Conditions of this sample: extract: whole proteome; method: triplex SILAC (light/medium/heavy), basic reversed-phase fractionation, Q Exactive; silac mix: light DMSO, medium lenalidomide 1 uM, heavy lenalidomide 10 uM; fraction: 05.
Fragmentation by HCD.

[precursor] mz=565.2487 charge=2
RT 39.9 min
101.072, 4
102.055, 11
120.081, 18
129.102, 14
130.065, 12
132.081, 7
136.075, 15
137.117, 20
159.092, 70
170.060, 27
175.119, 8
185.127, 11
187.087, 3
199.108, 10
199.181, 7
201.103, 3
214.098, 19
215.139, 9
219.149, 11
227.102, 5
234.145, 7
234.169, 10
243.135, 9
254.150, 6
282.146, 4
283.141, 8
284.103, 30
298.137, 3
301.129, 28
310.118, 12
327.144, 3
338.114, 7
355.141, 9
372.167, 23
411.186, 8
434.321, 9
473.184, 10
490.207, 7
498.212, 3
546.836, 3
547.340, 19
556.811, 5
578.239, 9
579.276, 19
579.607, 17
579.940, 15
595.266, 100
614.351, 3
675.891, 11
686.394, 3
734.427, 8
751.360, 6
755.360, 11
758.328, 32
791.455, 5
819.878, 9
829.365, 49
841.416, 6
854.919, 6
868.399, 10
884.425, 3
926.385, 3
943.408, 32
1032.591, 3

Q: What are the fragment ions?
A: y_1 = 175.12, y_3 = 498.21, y_4 = 595.27, y_4(2+) = 298.14, y_5 = 758.33, y_6 = 829.37, y_7 = 943.41, b_2 = 301.13, b_3 = 372.17, y_4-17 = 578.24, y_7-17 = 926.39, b_2-17 = 284.10, b_3-17 = 355.14, imm Y = 136.08, imm W = 159.09

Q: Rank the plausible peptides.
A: WNAYPYC(+57.02)R (99%)

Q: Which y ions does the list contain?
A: y1, y3, y4, y5, y6 and y7.

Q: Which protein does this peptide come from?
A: Phosphatidylinositol transfer protein beta isoform (PITPNB, P48739), residues 88 to 95; the same sequence is also encoded elsewhere (other genes: 1).

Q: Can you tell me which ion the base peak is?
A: That's y_4 at m/z 595.266, in other words the last 4 residues (PYCR), charge 1+.

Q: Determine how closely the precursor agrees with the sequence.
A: Theoretical m/z = 565.2478, thus error = +1.5 ppm.